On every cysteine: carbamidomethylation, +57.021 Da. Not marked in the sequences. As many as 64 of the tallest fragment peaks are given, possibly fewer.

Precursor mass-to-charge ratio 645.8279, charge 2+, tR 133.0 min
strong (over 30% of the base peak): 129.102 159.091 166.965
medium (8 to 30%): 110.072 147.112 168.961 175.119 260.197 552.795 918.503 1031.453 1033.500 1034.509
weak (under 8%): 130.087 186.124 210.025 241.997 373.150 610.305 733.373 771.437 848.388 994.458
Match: ADWFERPELK
Posterior probability: 99%
PTMs: none
Chemical formula: C60H87N15O17
Cleavages seen: 6 of 9
Protein match: Sugar ABC transporter, periplasmic sugar-binding protein (PP_2264, Q88KM6)
Peak labels: y1 = 147.112, y2 = 260.197, y6 = 771.437, y7 = 918.503, y8 2+ = 552.795, y9 2+ = 610.305, b3 = 373.150, b8 = 1031.453, y1-H2O = 129.102, y1-NH3 = 130.087, W immonium = 159.091

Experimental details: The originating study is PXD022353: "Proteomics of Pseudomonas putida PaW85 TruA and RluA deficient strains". The biological source of the sample is Pseudomonas putida KT2440. Sample conditions: strain: PaW85 (KT2440 isogenic); material: whole cells; genotype: wild type; medium: M9 glucose + casamino acids; time: mid-log phase. Proteins were cut into peptides with trypsin. For these measurements the instrument was LTQ Orbitrap XL.